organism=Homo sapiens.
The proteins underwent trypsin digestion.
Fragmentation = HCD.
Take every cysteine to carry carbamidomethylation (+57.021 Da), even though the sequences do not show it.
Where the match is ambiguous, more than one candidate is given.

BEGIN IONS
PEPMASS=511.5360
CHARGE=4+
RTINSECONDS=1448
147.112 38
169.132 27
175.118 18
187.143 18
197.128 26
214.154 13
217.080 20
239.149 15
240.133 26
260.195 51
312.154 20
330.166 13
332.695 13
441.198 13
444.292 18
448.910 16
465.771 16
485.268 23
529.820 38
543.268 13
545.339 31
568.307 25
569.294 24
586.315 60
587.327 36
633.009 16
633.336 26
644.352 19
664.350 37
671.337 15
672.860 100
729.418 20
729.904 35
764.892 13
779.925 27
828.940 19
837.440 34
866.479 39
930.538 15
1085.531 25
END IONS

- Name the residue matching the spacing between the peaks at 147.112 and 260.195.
  The spacing of 113.083 matches leucine or isoleucine (L/I), whose residue mass is 113.084.

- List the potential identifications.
  KQLDTLGNDKGRLQSELK
Match probability: 99%

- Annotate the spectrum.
  y1 147.112
int DT 217.080
b2-H2O 239.149
b2-NH3 240.133
y2 260.195
int LDT-H2O 312.154
int LDT 330.166
y12+++ 448.910
y8++ 465.771
b4 485.268
y9++ 529.820
b5-H2O 568.307
b5-NH3 569.294
b5 586.315
y10++ 587.327
b17+++ 633.009
y11++ 644.352
y12-NH3++ 664.350
y12++ 672.860
y14++ 779.925
y15-NH3++ 828.940
y15++ 837.440
y8 930.538